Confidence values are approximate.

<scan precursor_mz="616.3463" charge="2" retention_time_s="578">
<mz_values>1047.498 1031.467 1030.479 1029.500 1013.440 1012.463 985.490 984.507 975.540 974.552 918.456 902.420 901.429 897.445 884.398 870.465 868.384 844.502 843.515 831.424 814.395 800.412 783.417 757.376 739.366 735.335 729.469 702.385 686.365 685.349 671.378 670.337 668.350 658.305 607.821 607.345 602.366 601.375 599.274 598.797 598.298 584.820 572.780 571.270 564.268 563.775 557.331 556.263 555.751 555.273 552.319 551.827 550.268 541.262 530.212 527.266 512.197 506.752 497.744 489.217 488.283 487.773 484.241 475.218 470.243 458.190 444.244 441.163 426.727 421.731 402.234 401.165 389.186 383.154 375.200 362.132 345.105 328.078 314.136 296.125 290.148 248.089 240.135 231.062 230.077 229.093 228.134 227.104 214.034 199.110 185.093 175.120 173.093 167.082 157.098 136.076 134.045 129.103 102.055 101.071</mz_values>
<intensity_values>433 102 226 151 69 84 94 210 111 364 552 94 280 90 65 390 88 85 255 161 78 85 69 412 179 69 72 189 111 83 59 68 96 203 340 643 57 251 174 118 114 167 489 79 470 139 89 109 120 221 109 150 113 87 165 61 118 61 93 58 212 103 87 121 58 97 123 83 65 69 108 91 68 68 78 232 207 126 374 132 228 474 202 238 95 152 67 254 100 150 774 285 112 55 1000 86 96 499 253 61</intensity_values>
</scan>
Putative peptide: EKMNKILAER
Confidence: 99%
Mods: none; Elemental formula: C52H94N16O16S; Calculated monoisotopic mass: 1230.6754 Da; Mass error: +2.1 ppm; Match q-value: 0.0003; Protein's organism: Acididesulfobacillus acetoxydans; Measured neutral mass: 1230.678 Da
Peak labels: 102.055 is a1, 175.120 is y1, 240.135 is b2-H2O, 375.200 is y3, 389.186 is b3, 487.773 is y8^2, 488.283 is y4, 551.827 is y9^2, 601.375 is y5, 607.345 is prec-H2O^2, 607.821 is prec-NH3^2, 729.469 is y6, 843.515 is y7, 974.552 is y8
Looks chimeric with: SPESEKVLNND, charge 2, m/z 616.30; its peaks: 134.045 is y1, 185.093 is b2, 248.089 is y2, 314.136 is b3, 362.132 is y3, 475.218 is y4, 530.212 is b5, 658.305 is b6, 702.385 is y6, 757.376 is b7, 831.424 is y7, 870.465 is b8, 918.456 is y8, 984.507 is b9, 1047.498 is y9

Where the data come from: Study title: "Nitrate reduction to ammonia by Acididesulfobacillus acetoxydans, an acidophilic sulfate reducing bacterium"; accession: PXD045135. The biological material was derived from Acididesulfobacillus acetoxydans. Recorded for this sample: strain: DSM 29876; material: cells; medium: anoxic basal medium with glycerol and yeast extract; time: mid-exponential phase; treatment: sulfate as electron acceptor (20 mM sulfate). The protease used was trypsin. The fragmentation method was HCD, and the measurements were made on Orbitrap Exploris 480.